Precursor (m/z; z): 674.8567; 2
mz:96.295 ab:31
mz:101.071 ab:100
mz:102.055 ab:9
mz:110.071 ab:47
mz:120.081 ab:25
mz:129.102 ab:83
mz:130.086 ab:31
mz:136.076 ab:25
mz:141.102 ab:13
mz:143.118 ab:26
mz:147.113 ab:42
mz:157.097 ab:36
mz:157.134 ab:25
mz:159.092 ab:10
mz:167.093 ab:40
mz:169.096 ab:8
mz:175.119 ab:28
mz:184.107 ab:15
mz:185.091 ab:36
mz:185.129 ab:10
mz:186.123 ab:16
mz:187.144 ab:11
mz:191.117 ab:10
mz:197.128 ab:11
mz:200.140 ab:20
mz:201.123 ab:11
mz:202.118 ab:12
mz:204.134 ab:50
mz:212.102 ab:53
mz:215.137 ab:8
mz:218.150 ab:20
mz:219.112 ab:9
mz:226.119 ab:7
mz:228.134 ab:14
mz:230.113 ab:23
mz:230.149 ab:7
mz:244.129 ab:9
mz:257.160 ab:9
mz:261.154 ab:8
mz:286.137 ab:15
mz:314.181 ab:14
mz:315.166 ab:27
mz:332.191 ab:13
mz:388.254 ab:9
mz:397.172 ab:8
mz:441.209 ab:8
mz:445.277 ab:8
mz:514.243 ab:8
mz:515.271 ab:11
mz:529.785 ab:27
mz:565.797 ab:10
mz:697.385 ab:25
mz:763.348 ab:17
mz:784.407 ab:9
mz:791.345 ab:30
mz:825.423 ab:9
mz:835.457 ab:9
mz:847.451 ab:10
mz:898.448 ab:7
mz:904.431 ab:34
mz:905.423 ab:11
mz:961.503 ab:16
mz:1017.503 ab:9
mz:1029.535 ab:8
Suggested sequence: FATH(+57.02)GGYLLQGK
Est. probability: 0.75
Other contenders: other (0.25)
Measured neutral mass: 1347.699 Da
Assignments: 101.071 (immonium Q) | 110.071 (immonium H) | 120.081 (immonium F) | 129.102 (y1-H2O) | 130.086 (y1-NH3) | 136.076 (immonium Y) | 147.113 (y1) | 186.123 (y2-H2O) | 191.117 (a2) | 204.134 (y2) | 219.112 (b2) | 314.181 (y3-H2O) | 315.166 (y3-NH3) | 332.191 (y3) | 445.277 (y4) | 514.243 (b4) | 515.271 (y9++) | 565.797 (y10++) | 763.348 (a7) | 791.345 (b7) | 835.457 (y8) | 904.431 (b8) | 1017.503 (b9) | 1029.535 (y9)

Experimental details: Sample organism: Escherichia coli. Peptides were produced with trypsin as the protease. MS instrument: Q Exactive | fragmentation: HCD.